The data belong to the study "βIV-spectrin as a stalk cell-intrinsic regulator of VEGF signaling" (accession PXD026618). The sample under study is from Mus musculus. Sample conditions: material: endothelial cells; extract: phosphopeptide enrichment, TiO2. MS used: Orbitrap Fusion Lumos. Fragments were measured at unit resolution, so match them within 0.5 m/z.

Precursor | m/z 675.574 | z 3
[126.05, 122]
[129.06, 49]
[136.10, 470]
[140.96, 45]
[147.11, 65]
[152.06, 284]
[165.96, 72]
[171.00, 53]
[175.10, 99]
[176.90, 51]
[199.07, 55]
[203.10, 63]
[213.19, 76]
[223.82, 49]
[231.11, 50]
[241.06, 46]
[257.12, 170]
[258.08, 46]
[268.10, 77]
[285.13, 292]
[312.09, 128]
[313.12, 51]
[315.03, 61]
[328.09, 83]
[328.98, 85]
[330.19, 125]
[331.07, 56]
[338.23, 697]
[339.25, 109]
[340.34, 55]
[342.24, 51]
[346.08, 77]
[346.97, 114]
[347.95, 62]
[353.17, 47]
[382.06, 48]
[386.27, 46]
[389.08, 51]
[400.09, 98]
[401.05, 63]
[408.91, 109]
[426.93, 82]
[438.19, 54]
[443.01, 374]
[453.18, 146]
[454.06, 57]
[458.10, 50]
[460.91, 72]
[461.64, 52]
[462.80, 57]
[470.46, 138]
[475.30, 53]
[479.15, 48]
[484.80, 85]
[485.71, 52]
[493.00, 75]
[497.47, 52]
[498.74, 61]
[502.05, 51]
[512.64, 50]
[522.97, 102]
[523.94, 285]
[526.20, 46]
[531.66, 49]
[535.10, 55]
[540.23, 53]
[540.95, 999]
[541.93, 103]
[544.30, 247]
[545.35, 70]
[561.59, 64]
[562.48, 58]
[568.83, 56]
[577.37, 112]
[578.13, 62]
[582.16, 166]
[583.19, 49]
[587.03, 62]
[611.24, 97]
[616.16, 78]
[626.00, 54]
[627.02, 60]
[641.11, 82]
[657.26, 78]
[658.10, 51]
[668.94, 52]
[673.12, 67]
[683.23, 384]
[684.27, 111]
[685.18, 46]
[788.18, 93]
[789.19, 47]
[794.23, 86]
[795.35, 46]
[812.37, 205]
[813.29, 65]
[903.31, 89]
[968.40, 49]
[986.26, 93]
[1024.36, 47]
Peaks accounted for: 175.10 [y1], 338.23 [y2], 453.18 [y3], 582.16 [y4], 683.23 [y5], 812.37 [y6], 285.13 [b2], 400.09 [b3], 616.16 [b5], 788.18 [b7], 903.31 [b8], 794.23 [y6-H2O], 1024.36 [y8-H3PO4], 443.01 [b8-H2O^2+], 986.26 [b9-H3PO4], 257.12 [a2], 136.10 [Y immonium], 454.06 [y3 iso1], 583.19 [y4 iso1], 684.27 [y5 iso1], 789.19 [b7 iso1]
Candidates:
  FHDSEGDDT[+79.9663]EETEDYR	98%
Modifications: phosphorylation on T9
Molecular formula: C79H110N21O40P
Intensity explained: 36%